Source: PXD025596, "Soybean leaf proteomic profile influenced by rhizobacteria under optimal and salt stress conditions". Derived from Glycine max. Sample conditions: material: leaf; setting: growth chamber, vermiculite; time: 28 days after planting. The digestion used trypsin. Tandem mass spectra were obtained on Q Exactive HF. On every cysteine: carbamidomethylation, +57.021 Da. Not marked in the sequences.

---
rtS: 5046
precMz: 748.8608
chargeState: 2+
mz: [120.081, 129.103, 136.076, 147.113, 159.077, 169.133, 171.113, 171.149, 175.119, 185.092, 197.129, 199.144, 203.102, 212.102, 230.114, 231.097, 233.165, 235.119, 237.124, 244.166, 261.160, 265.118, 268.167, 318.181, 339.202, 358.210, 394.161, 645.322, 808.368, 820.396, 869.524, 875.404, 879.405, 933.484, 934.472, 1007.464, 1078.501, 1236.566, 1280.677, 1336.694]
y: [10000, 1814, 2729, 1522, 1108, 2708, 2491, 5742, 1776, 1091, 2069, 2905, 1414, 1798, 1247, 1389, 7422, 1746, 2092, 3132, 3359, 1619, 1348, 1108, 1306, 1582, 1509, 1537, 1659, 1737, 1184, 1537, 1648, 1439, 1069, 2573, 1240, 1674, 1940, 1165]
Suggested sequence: FLGTAGAASTMMNPK 60% / FIGTAGAASTMMNPK 30%
I/L variants: identical fragment masses.
Precursor neutral mass: 1495.707 Da
Fragment assignments (best match): [(120.081, "imm(F)"), (233.165, "a2"), (261.160, "b2"), (244.166, "y2"), (1007.464, "y10"), (171.113, "int. LG"), (129.103, "y1-H2O"), (212.102, "int. NP"), (1236.566, "y13"), (808.368, "y7"), (879.405, "y8"), (358.210, "y3"), (147.113, "y1"), (230.114, "int. GTA"), (1078.501, "y11"), (318.181, "b3"), (159.077, "int. GT")]